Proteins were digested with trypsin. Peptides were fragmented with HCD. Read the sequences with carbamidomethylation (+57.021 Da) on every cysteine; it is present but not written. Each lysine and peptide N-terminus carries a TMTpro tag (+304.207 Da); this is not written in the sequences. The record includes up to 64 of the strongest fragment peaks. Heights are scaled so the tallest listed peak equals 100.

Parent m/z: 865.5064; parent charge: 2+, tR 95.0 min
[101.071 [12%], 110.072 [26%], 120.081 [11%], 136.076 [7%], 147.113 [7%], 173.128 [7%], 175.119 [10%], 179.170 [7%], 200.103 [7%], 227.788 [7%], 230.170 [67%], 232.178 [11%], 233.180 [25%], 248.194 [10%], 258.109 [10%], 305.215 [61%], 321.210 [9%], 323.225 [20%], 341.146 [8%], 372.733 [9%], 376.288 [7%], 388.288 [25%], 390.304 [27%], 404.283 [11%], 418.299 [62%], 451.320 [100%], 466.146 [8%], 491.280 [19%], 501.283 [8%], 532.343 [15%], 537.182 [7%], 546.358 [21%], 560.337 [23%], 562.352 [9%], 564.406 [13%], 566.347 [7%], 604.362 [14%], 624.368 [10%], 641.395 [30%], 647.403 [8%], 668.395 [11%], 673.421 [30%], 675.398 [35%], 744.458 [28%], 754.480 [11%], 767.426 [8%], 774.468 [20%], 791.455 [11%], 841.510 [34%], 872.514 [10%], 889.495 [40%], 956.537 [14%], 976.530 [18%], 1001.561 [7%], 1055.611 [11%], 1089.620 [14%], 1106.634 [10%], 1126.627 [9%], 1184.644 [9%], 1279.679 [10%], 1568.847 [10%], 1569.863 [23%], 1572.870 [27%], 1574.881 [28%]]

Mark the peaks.
imm(Q): 101.07
internal-QE: 258.11
intact tag: 305.22
a1: 390.30
b1: 418.30
y1: 451.32
b2: 546.36
y2-NH3: 624.37
y2: 641.40
a3: 647.40
b3: 675.40
y3: 754.48
b4: 774.47
y4: 841.51
b5: 889.50
y5: 956.54
b6: 976.53
y6: 1055.61
b7: 1089.62
y7: 1184.64
b8: 1279.68

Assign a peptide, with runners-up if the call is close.
LQEVDSLW(+3.99)K
Probability: 90%